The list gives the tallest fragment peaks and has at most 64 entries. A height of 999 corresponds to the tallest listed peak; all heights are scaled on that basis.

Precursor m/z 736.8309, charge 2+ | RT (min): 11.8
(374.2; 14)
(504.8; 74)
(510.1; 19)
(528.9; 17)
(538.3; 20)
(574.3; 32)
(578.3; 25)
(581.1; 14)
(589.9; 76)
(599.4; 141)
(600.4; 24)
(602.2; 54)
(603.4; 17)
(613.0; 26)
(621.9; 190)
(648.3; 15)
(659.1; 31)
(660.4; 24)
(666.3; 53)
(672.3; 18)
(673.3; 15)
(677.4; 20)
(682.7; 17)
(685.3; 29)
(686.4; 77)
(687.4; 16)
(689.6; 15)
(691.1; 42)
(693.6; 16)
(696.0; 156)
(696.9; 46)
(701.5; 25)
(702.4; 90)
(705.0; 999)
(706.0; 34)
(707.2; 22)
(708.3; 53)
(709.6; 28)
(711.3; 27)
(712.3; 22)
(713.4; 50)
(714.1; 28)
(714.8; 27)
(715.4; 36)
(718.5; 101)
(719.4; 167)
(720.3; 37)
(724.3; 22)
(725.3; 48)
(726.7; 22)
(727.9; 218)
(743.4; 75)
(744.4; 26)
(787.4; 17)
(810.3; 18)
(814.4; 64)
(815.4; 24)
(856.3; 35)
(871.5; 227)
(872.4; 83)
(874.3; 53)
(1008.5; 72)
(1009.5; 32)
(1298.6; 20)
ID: TESM(ox)HGAGSPQAQR (99%)
PTMs: oxidation on M4; Error: -0.1 ppm; Matched intensity: 39%; Cleavages seen: 10 of 13; Stretches of unproven order: T1-E2, P10-Q11, A12-Q13
Peak labels:
mz,ion
374.2,y3
504.8,y10^2+
574.3,a5
578.3,y11^2+
599.4,y5
600.4,y5 iso1
602.2,b5
603.4,b5 iso1
621.9,y12^2+
659.1,b6
725.3,y7-18
727.9,prec-18^2+
743.4,y7
744.4,y7 iso1
787.4,b8
814.4,y8
815.4,y8 iso1
856.3,b9-18
871.5,y9
872.4,y9 iso1
874.3,b9
1008.5,y10
1009.5,y10 iso1
1298.6,b13

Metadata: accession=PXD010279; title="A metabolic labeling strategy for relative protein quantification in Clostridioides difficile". Biological source: Clostridioides difficile 630. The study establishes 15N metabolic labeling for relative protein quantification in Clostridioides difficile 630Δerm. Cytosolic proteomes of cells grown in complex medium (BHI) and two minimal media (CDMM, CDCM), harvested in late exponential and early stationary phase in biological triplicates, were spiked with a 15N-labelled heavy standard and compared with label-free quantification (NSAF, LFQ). Experimental condition: strain: 630Δerm; material: cells; extract: cytosolic protein fraction; medium: brain heart infusion (BHI) complex medium; time: late exponential phase; internal standard: 15N-labelled cells grown on 15N-CDCM. Enzyme used for proteolysis: trypsin. Mass spectrometer: LTQ Orbitrap Velos. Fragmentation method: CID. Fragment masses are of low resolution, good to about 0.5 m/z.